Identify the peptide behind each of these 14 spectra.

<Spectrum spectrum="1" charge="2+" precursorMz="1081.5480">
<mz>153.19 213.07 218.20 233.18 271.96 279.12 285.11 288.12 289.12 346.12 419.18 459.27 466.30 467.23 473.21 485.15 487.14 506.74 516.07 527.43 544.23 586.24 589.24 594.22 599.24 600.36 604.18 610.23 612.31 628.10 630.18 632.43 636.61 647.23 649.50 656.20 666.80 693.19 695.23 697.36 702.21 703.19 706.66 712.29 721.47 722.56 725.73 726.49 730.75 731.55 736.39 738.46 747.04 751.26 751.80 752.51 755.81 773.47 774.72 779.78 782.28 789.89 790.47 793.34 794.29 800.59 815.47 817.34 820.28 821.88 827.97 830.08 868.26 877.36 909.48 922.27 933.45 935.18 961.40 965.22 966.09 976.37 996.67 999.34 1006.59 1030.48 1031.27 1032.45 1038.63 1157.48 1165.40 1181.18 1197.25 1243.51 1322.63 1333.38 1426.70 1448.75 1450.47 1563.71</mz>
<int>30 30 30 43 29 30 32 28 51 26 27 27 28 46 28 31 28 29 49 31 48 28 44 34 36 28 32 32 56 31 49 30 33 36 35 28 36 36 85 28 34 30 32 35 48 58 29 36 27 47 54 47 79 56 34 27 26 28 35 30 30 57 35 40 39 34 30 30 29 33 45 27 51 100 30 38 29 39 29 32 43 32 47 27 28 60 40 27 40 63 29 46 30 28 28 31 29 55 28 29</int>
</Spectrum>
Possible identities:
  TSPYSFQGHGESALNLLAAAK - 90%
Chemical formula: C96H148N26O31
Intensity explained: 9%
Measured neutral mass: 2161.081 Da
Residues whose order the peaks leave open: T1-G8, G10-N15, L17-A18, A20-K21
Ion assignments: 1157.48: y(12), 289.12: y(3), 868.26: b(8), 793.34: b(7)-H2O, 218.20: y(2), 271.96: y(3)-NH3, 586.24: y(6), 473.21: y(5)

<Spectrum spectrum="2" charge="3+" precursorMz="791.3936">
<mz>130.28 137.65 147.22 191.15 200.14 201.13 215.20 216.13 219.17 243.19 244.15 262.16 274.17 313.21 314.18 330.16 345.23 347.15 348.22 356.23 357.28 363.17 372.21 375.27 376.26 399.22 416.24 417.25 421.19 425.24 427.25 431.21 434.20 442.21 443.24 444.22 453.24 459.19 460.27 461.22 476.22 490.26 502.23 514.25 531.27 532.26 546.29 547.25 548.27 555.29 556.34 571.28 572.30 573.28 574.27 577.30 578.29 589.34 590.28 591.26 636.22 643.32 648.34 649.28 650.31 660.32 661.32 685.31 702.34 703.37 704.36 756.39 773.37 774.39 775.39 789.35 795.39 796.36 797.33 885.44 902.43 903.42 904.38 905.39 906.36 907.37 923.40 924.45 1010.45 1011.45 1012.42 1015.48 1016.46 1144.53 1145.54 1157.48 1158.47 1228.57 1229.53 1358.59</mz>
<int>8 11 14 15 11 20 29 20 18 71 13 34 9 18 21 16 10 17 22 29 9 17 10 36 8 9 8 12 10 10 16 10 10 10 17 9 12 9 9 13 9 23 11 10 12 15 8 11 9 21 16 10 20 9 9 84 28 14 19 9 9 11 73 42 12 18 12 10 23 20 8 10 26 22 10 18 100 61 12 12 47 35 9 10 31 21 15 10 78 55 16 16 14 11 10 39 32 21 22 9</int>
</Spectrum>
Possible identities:
  LELAQFAELEAFSQFASDLDK - 99%
Chemical formula: C108H162N24O36
Intensity explained: 54%
Measured neutral mass: 2371.159 Da
Residues whose order the peaks leave open: L1-E2
Ion assignments: 795.39: y(7), 577.30: y(5), 1010.45: y(9), 648.34: y(6), 243.19: b(2), 796.36: y(7) M+1, 1011.45: y(9) M+1, 902.43: b(8), 1157.48: y(10), 375.27: y(3), 903.42: b(8) M+1, 262.16: y(2), 1158.47: y(10) M+1, 215.20: a(2), 356.23: b(3), 578.29: y(5) M+1, 773.37: b(7), 702.34: b(6), 490.26: y(4), 555.29: b(5), 1228.57: y(11), 789.35: b(14)++, 427.25: b(4), 1015.48: b(9), 923.40: y(8), 147.22: y(1), 885.44: b(8)-NH3, 1144.53: b(10), 924.45: y(8) M+1, 756.39: b(7)-NH3, 399.22: a(4), 357.28: b(3) M+1, 376.26: y(3) M+1

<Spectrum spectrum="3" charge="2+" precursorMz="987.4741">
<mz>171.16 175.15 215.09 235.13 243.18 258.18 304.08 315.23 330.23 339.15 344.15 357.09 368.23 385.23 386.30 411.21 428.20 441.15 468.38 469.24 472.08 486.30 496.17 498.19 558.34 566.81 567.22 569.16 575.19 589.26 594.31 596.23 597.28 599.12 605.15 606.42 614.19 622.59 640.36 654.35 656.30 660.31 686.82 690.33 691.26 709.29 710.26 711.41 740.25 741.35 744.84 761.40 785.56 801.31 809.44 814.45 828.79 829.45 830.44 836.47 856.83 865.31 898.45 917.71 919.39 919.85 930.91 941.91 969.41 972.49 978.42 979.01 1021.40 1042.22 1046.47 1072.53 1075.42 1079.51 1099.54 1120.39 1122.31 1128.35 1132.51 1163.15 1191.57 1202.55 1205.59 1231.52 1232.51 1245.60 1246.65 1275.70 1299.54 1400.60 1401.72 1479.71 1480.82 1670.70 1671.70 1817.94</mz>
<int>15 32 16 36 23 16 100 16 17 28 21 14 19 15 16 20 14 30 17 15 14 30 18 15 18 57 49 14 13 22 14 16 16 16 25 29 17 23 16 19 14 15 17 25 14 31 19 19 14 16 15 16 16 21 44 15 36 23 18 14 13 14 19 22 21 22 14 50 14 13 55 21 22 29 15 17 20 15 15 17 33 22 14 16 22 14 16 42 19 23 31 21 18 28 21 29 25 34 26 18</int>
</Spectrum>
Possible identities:
  ELNEAGIDTILDDRDER - 99%
Chemical formula: C80H132N24O34
Intensity explained: 28%
Measured neutral mass: 1972.934 Da
Residues whose order the peaks leave open: E1-L2, A5-G6, I7-D8, T9-D12, R14-D15
Ion assignments: 304.08: y(2), 566.81: y(9)++, 978.42: parent-H2O++, 809.44: y(14)++, 1670.70: b(15), 175.15: y(1), 709.29: b(7)-H2O or y(12)++, 486.30: b(4), 339.15: b(3)-H2O, 1671.70: b(15) M+1, 690.33: y(5), 243.18: b(2), 614.19: b(6), 597.28: b(6)-NH3, 215.09: a(2), 596.23: b(6)-H2O, 744.84: y(13)++, 691.26: y(5) M+1, 357.09: b(3), 1132.51: y(9), 575.19: y(4)

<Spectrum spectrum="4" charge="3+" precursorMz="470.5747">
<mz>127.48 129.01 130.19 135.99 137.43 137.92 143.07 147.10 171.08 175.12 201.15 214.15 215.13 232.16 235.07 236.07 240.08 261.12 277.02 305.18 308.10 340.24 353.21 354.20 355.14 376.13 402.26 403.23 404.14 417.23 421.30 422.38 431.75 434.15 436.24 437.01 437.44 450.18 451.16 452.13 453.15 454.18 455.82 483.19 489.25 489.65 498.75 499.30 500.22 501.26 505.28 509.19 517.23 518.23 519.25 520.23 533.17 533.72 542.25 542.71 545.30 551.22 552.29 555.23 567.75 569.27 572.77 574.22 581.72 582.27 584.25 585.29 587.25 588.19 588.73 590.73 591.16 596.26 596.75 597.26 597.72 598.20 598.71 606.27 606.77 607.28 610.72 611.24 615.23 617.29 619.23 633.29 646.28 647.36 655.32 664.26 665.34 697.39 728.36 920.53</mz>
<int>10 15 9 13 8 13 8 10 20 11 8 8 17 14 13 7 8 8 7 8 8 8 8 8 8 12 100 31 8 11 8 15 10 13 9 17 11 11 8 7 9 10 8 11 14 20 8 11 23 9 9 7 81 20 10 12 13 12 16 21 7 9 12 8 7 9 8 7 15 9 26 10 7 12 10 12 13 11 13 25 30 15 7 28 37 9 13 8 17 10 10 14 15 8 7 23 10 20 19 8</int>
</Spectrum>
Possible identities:
  EKM[Oxidation]LDLFDGIGR - 98%
Chemical formula: C61H100N16O20S
Intensity explained: 25%
Measured neutral mass: 1408.702 Da
Residues whose order the peaks leave open: E1-D5
Ion assignments: 402.26: y(4), 517.23: y(5), 403.23: y(4) M+1, 664.26: y(6), 500.22: b(4)-H2O or y(5)-NH3, 615.23: b(5)-H2O, 232.16: y(2), 633.29: b(5), 533.17: b(9)++, 175.12: y(1), 665.34: y(6) M+1, 240.08: b(2)-H2O, 567.75: y(10)-H2O++

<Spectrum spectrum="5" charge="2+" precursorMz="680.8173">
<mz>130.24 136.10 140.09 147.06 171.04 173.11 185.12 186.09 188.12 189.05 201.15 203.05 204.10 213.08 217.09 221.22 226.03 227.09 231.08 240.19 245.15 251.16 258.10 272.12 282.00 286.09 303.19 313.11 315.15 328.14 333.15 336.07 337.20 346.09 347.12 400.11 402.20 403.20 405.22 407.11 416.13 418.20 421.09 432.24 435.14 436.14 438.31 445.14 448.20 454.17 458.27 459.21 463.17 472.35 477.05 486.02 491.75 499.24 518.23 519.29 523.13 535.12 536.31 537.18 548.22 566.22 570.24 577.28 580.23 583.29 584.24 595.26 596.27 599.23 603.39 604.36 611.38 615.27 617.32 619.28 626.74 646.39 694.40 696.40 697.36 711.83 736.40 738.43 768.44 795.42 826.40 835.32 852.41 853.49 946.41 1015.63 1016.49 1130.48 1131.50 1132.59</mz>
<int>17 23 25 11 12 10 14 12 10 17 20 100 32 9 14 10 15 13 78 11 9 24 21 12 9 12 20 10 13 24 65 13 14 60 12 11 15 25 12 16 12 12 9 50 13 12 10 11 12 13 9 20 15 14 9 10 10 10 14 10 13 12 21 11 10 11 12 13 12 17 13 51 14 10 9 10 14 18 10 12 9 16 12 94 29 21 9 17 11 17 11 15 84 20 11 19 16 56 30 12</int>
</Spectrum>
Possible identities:
  TEDYGVTYVGEK - 99%
Chemical formula: C60H89N13O23
Intensity explained: 47%
Measured neutral mass: 1359.620 Da
Residues whose order the peaks leave open: T1-E2, G10-E11
Ion assignments: 203.05: a(2), 696.40: y(6), 852.41: y(8), 231.08: b(2), 333.15: y(3), 346.09: b(3), 1130.48: y(10), 595.26: y(5), 432.24: y(4), 1131.50: y(10) M+1, 697.36: y(6) M+1, 328.14: b(3)-H2O, 136.10: imm(Y), 258.10: y(2)-H2O, 853.49: y(8) M+1, 1015.63: y(9), 795.42: y(7), 596.27: y(5) M+1, 315.15: y(3)-H2O, 577.28: y(5)-H2O, 566.22: b(5), 147.06: y(1), 548.22: b(5)-H2O, 213.08: b(2)-H2O

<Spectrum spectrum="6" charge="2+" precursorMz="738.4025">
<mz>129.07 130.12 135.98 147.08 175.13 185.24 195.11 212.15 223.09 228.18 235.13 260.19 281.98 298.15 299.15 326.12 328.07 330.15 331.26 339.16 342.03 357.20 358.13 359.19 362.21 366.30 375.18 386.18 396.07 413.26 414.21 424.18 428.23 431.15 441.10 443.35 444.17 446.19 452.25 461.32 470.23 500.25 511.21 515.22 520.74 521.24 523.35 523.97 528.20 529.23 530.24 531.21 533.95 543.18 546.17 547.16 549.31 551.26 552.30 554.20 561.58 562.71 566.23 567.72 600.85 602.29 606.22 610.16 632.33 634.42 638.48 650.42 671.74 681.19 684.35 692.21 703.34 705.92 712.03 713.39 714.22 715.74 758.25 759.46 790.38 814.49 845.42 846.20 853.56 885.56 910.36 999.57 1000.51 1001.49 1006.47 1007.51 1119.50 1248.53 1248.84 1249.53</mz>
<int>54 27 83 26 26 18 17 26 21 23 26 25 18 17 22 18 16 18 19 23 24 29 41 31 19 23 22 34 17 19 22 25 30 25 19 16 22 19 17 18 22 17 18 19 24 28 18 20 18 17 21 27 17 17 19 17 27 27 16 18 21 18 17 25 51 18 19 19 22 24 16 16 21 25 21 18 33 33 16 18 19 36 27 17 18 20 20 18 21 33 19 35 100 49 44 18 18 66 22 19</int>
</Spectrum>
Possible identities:
  KVEISSELENSLK - 90%
Chemical formula: C63H110N16O24
Intensity explained: 18%
Measured neutral mass: 1474.790 Da
Residues whose order the peaks leave open: K1-V2, S5-E7, L8-E9, N10-S11
Ion assignments: 1248.53: y(11), 129.07: y(1)-H2O, 1006.47: y(9), 703.34: y(6), 357.20: b(3), 147.08: y(1), 260.19: y(2), 339.16: b(3)-H2O, 228.18: b(2), 470.23: b(4), 330.15: y(3)-NH3, 1119.50: y(10), 1007.51: y(9) M+1, 461.32: y(4), 452.25: b(4)-H2O

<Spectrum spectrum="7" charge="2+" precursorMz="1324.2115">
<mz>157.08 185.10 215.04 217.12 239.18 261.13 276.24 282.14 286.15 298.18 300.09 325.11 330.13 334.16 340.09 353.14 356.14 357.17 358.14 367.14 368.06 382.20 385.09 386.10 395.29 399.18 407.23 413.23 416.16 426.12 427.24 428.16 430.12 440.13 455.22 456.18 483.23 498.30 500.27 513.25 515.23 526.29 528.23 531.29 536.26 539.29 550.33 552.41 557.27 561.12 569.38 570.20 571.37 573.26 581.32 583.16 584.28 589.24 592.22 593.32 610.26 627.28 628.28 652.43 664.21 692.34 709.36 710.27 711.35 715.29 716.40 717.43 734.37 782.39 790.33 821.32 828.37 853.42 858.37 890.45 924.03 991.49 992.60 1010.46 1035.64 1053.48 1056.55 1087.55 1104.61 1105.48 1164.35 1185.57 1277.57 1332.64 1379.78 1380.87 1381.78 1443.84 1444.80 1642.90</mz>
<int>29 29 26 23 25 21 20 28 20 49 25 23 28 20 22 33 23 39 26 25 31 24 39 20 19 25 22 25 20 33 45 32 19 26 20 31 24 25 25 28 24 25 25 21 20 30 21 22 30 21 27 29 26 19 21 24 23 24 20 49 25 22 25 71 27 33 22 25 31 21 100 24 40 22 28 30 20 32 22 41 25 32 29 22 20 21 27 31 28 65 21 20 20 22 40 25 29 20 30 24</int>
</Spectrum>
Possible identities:
  AILENSVSQYVFQLTTHPM[Oxidation]LLVK - 90%
Chemical formula: C121H195N29O35S
Intensity explained: 21%
Measured neutral mass: 2646.408 Da
Residues whose order the peaks leave open: A1-I2, N5-S6, V7-Y10, F12-T16, P18-K23
Ion assignments: 716.40: y(6), 1105.48: b(10), 298.18: b(3), 427.24: b(4), 853.42: y(7), 1087.55: b(10)-H2O, 157.08: a(2), 185.10: b(2), 513.25: a(5), 610.26: b(6)-H2O, 710.27: b(7)-NH3, 628.28: b(6), 399.18: a(4), 717.43: y(6) M+1, 709.36: b(7)-H2O, 1443.84: y(12)

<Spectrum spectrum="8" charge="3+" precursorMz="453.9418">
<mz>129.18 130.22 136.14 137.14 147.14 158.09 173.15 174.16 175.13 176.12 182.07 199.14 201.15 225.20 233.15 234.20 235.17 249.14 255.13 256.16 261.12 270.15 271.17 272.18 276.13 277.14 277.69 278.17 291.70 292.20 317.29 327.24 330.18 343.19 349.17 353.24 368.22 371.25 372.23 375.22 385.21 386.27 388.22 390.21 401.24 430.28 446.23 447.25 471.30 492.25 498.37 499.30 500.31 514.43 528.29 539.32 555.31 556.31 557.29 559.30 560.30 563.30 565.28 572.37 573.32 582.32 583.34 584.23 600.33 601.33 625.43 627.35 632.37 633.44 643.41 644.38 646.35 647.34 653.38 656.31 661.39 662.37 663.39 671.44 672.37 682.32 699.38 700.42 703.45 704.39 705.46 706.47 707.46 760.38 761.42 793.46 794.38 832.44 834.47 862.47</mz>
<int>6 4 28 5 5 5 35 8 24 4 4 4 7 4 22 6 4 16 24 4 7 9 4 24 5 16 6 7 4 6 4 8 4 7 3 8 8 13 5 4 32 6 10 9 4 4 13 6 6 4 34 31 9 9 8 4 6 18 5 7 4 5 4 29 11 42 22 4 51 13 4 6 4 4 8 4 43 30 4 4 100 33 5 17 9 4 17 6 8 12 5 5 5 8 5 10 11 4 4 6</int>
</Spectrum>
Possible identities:
  RITQTVYILPR - 99%
Chemical formula: C62H106N18O16
Intensity explained: 42%
Measured neutral mass: 1358.804 Da
Residues whose order the peaks leave open: R1-I2, Q4-T5
Ion assignments: 661.39: y(5), 600.33: b(5), 582.32: b(5)-H2O, 498.37: y(4), 662.37: y(5) M+1, 385.21: y(3), 136.14: imm(Y), 272.18: y(2), 255.13: y(2)-NH3, 175.13: y(1), 699.38: b(6), 371.25: b(3), 601.33: b(5) M+1, 270.15: b(2), 760.38: y(6), 368.22: y(3)-NH3, 353.24: b(3)-H2O, 700.42: b(6) M+1, 386.27: y(3) M+1, 862.47: b(7), 761.42: y(6) M+1, 372.23: b(3) M+1

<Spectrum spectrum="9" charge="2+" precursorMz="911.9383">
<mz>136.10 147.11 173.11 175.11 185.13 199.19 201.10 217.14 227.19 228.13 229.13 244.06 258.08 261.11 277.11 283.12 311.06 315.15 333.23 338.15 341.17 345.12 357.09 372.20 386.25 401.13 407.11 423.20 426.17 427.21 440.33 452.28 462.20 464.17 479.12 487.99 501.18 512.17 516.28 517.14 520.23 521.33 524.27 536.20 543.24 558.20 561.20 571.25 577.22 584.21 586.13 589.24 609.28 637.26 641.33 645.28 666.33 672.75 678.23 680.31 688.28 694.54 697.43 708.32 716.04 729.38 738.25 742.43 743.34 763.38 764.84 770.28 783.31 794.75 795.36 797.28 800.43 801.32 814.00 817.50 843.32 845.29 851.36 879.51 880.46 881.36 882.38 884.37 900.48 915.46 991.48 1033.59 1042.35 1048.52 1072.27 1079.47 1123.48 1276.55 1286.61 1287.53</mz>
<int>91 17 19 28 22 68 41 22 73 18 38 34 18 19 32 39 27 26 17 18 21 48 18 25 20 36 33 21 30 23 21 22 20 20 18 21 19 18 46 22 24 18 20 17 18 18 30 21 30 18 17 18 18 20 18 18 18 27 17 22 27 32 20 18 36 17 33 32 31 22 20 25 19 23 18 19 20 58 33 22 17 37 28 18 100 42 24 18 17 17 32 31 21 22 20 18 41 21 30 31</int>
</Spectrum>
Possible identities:
  ILYFYDQPSSFWEK - 99%
Chemical formula: C90H119N17O24
Intensity explained: 21%
Measured neutral mass: 1821.862 Da
Residues whose order the peaks leave open: Y3-F4, D6-Q7, W12-E13
Ion assignments: 880.46: y(7), 136.10: imm(Y), 227.19: b(2), 199.19: a(2), 881.36: y(7) M+1, 1123.48: y(9), 1286.61: y(10), 372.20: b(3)-H2O, 462.20: y(3), 783.31: y(6), 797.28: b(6)-H2O, 609.28: y(4), 147.11: y(1)

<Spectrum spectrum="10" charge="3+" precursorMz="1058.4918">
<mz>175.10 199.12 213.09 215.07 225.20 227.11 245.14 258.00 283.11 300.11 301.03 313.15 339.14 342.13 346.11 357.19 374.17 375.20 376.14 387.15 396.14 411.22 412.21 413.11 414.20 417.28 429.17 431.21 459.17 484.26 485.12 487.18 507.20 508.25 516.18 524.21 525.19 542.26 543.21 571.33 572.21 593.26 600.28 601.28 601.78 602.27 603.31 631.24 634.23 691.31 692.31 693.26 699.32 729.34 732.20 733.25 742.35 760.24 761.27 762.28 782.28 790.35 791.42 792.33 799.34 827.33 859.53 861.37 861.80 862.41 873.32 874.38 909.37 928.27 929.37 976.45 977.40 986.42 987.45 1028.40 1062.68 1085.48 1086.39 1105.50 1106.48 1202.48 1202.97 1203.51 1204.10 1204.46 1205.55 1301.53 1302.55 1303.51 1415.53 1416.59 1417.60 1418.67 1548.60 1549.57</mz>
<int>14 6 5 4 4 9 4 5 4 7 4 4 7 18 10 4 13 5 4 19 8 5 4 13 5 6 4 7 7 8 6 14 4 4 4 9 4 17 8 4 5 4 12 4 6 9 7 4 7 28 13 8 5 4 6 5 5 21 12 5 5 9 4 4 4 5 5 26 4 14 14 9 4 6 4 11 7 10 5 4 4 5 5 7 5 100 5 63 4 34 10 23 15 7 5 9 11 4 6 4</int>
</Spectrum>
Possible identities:
  EINGQPC[Carbamidomethyl]EPFELLVMDVPEDAVGGC[Carbamidomethyl]IER - 99%
Chemical formula: C135H213N35O47S3
Intensity explained: 38%
Measured neutral mass: 3172.454 Da
Residues whose order the peaks leave open: E1-N3, G4-Q5, P6-C7, E8-M15, D16-V17, G24-C25, I26-E27
Ion assignments: 1202.48: y(11), 691.31: y(6), 861.37: y(8), 1301.53: b(11) or y(12), 542.26: b(5), 175.10: y(1), 692.31: y(6) M+1, 976.45: y(9), 346.11: y(6)++, 986.42: b(17)++, 1416.59: y(13), 790.35: y(7), 602.27: y(11)++, 524.21: b(5)-H2O, 543.21: b(5) M+1, 1105.50: y(10), 339.14: b(3)-H2O, 431.21: y(8)++, 634.23: y(5), 417.28: y(3), 782.28: b(7)-NH3, 1106.48: y(10) M+1, 799.34: b(7), 225.20: b(2)-H2O, 357.19: b(3), 791.42: y(7) M+1, 215.07: a(2)

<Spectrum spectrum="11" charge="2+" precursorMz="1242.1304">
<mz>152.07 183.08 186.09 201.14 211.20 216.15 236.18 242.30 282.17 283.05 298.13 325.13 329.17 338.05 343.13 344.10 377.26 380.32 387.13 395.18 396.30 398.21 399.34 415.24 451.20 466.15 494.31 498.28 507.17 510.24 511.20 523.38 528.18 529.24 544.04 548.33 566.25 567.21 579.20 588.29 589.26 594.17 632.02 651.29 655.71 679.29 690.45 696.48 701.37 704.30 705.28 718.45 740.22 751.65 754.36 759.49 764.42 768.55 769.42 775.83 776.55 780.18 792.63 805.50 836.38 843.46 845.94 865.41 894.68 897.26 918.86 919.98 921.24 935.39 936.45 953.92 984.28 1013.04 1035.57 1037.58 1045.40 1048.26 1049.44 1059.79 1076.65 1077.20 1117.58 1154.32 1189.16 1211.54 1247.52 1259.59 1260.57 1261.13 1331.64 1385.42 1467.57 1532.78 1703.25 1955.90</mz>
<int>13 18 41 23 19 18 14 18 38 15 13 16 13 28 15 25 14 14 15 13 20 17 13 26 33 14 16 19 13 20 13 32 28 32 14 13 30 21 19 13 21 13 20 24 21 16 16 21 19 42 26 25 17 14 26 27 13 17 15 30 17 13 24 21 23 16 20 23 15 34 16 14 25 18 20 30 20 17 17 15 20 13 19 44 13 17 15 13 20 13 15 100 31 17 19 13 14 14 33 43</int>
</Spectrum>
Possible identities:
  ANTQLPLANTSLPVEETPTETEK - 90%
Chemical formula: C106H175N27O41
Intensity explained: 22%
Measured neutral mass: 2482.246 Da
Residues whose order the peaks leave open: A1-N2, T3-Q4, P6-L12, P13-E16, P18-E20, T21-K23
Ion assignments: 1259.59: y(11), 1955.90: y(18), 704.30: y(6), 186.09: b(2), 1260.57: y(11) M+1, 528.18: b(5), 415.24: b(4), 805.50: y(7), 589.26: y(5)-H2O, 1045.40: y(9)-H2O, 510.24: b(5)-H2O, 398.21: b(4)-NH3, 387.13: a(4), 377.26: y(3), 1532.78: b(15)-NH3

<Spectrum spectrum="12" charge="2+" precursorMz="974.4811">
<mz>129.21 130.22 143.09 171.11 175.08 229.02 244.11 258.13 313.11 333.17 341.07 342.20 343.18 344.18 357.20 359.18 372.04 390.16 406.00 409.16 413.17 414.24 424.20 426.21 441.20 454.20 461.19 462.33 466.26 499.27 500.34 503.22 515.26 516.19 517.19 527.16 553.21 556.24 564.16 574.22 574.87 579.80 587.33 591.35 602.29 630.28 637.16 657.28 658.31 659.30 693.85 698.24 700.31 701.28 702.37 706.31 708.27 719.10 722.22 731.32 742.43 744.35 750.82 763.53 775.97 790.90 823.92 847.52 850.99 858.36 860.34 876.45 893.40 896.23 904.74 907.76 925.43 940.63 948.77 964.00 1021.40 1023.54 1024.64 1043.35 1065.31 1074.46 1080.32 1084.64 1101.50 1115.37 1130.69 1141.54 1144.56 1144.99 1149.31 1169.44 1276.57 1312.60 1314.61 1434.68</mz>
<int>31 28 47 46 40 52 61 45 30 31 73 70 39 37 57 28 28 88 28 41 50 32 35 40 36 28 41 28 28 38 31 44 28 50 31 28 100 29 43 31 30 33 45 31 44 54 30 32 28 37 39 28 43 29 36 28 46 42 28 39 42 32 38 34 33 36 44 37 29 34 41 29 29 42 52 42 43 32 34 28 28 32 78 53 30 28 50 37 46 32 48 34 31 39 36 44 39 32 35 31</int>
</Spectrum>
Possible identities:
  [Acetyl]-EQQYLELPSSEVLENK - 90%
Chemical formula: C85H134N20O32
Intensity explained: 6%
Measured neutral mass: 1946.948 Da
Residues whose order the peaks leave open: E1-S10, E14-K16
Ion assignments: 390.16: y(3), 503.22: y(4), 602.29: y(5), 731.32: y(6)

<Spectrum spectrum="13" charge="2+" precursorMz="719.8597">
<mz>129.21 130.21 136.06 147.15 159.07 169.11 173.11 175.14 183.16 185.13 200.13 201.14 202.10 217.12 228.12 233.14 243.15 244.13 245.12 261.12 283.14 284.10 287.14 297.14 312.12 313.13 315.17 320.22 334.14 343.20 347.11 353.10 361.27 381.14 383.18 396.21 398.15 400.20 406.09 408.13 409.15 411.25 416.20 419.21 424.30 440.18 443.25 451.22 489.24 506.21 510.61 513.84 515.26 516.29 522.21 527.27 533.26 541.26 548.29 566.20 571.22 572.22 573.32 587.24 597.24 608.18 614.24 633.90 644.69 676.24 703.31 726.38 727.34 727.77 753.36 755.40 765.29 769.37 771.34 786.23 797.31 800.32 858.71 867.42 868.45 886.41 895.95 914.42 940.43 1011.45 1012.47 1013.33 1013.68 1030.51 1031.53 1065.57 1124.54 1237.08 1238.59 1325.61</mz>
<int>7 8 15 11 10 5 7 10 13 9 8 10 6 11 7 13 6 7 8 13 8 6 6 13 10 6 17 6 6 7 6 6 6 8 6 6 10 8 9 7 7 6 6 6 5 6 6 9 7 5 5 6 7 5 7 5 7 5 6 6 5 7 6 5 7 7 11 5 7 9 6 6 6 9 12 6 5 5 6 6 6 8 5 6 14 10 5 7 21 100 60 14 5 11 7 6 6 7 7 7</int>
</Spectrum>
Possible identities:
  ISNIPNWYFER - 99%
Chemical formula: C68H95N17O18
Intensity explained: 37%
Measured neutral mass: 1437.705 Da
Residues whose order the peaks leave open: F9-E10
Ion assignments: 1011.45: y(7), 1012.47: y(7) M+1, 315.17: b(3), 136.06: imm(Y), 183.16: b(2)-H2O, 297.14: b(3)-H2O, 614.24: y(4), 201.14: b(2), 159.07: imm(W), 175.14: y(1), 451.22: y(3), 400.20: a(4), 800.32: y(5), 1325.61: y(10), 597.24: y(4)-NH3, 173.11: a(2), 914.42: y(6), 1238.59: y(9), 411.25: b(4)-NH3, 1124.54: y(8), 506.21: y(7)++

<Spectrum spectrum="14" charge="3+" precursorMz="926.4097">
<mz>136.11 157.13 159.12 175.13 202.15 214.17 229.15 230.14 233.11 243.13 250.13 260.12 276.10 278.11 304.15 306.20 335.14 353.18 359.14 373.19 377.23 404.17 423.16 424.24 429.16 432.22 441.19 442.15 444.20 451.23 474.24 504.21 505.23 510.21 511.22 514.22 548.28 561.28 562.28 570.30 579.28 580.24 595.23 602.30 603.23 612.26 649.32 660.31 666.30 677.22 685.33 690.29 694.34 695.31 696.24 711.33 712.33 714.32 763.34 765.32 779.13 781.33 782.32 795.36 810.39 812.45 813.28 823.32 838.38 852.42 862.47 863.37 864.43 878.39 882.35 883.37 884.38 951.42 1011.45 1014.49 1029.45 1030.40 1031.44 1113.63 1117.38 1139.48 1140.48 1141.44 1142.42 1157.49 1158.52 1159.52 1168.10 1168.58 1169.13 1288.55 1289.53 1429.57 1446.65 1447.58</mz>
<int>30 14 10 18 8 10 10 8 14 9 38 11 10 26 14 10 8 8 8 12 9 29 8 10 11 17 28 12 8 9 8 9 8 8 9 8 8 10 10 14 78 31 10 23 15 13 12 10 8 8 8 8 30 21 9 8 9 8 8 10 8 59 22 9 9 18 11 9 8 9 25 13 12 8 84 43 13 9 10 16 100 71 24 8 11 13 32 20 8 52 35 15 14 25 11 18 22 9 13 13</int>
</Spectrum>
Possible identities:
  NYYNGVTGVDTFGTMQFTSDFQER - 99%
Chemical formula: C122H173N31O42S
Intensity explained: 60%
Measured neutral mass: 2776.207 Da
Residues whose order the peaks leave open: N1-Y2, N4-G5, G8-F12, G13-T14
Ion assignments: 1029.45: y(8), 882.35: y(7), 579.28: y(4), 1030.40: y(8) M+1, 781.33: y(6), 1157.49: y(9), 883.37: y(7) M+1, 250.13: a(2), 1158.52: y(9) M+1, 1140.48: y(9)-NH3, 580.24: y(4) M+1, 694.34: y(5), 136.11: imm(Y), 441.19: b(3), 278.11: b(2), 782.32: y(6) M+1, 1141.44: y(9)-NH3 M+1, 175.13: y(1), 812.45: b(7), 1288.55: y(10), 432.22: y(3), 304.15: y(2), 157.13: y(1)-H2O, 1139.48: y(9)-H2O, 1446.65: y(12), 1447.58: y(12) M+1, 612.26: b(5), 442.15: b(3) M+1, 260.12: b(2)-H2O, 813.28: b(7) M+1, 561.28: y(4)-H2O, 1011.45: y(8)-H2O, 595.23: b(5)-NH3, 1429.57: y(12)-NH3, 795.36: b(7)-NH3, 951.42: b(9)-NH3, 666.30: b(12)++, 423.16: b(3)-H2O, 711.33: b(6), 763.34: y(6)-H2O

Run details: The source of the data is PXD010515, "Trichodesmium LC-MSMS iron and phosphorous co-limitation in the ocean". Source organism: Trichodesmium erythraeum IMS101. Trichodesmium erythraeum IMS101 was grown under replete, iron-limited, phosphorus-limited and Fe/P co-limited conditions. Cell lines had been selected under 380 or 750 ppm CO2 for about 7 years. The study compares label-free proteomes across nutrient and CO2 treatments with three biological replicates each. Conditions of this sample: strain: IMS101. The peptides come from proteins digested with trypsin. The data come from Orbitrap Fusion. Expect fragment mass errors of up to 0.5 m/z.